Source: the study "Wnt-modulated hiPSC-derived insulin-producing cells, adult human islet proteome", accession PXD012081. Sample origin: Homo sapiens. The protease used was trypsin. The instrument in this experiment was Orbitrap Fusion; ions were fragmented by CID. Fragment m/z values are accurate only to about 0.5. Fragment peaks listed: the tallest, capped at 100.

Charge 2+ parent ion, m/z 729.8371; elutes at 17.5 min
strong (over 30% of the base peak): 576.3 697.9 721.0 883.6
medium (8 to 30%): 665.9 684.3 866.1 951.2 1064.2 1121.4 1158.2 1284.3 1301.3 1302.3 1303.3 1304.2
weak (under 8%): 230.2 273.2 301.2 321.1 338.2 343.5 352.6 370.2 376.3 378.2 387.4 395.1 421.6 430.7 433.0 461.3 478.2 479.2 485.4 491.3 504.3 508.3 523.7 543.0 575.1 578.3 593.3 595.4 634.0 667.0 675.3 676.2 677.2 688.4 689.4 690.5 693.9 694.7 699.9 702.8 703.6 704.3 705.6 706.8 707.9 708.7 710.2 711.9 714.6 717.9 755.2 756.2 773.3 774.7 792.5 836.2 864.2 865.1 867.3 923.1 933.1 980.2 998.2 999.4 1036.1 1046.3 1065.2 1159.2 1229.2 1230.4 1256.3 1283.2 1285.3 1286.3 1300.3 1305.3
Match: [TMT6plex]-AC[Carbamidomethyl]DQC[Carbamidomethyl]SLGYR (99%)
Modifications: a TMT 6/10/11-plex tag on the N-terminus, carbamidomethylation on C2 and carbamidomethylation on C5
Chemical formula: C56[13C]4H96N17[15N]O20S2
Calculated monoisotopic mass: 1457.6594 Da
Precursor error: +0.2 ppm
Share of listed intensity explained: 57%
Backbone bonds with an ion: 9 of 9
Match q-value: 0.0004
From protein: Laminin subunit alpha-1 (LAMA1, P25391)
Measured neutral mass: 1457.660 Da
Residues the ladder does not order: none
What each peak is:
y3	395.1
y4	508.3
y5	595.4
y6	755.2
y7	883.6
y8	998.2
y9	1158.2
b1	301.2
b2	461.3
b3	576.3
b4	704.3
b5	864.2
b6	951.2
b7	1064.2
b8	1121.4
b9	1284.3
y7-NH3	866.1
b6-H2O	933.1
b7-H2O	1046.3
a1	273.2
a4	676.2
a5	836.2
prec-H2O++	721.0
y6 M+1	756.2
y7-NH3 M+1	867.3
b7 M+1	1065.2
y9 M+1	1159.2
b9 M+1	1285.3